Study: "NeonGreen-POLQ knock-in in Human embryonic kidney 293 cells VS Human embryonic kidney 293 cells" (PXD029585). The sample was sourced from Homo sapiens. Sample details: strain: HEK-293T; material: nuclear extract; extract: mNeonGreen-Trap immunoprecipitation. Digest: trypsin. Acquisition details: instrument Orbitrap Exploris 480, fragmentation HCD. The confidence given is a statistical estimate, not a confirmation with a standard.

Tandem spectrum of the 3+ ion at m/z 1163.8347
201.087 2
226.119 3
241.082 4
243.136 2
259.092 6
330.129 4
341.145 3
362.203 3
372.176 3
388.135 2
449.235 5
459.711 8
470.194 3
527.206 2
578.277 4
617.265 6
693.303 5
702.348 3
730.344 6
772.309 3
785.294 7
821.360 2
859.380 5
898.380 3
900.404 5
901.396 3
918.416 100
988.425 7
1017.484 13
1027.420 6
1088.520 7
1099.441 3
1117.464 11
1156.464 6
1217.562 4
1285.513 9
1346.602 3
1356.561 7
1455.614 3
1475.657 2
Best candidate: GMVAEEIEEEPAAGDDEELEEEAVPQDESSQK
Probability correct: 0.99
Elemental formula: C142H221N35O65S; Precursor mass error: +1.1 ppm; Bond coverage: 16 of 31; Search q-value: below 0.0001; From protein: Small subunit processome component 20 homolog (UTP20, O75691); Protein positions: 873-904; Neutral mass: 3488.482 Da; Order taken from the database: G1-E6, P11-L19, S30-K32
Identified fragments: {"918.416": "y8", "1017.484": "y9", "1117.464": "b10", "459.711": "y8 2+", "988.425": "b9", "1088.520": "y10", "730.344": "b7", "617.265": "b6", "259.092": "internal-EE", "693.303": "y6", "859.380": "b8", "449.235": "y4", "900.404": "y8-H2O", "330.129": "internal-AEE", "578.277": "y5", "1217.562": "y11", "241.082": "internal-EE-H2O", "901.396": "y8-NH3", "1346.602": "y12", "226.119": "internal-PQ", "341.145": "internal-PQD", "372.176": "internal-EEI", "702.348": "a7", "362.203": "y3", "388.135": "internal-EEE", "201.087": "internal-AE", "1475.657": "y13", "243.136": "internal-EI", "527.206": "internal-PAAGDD", "821.360": "y7"}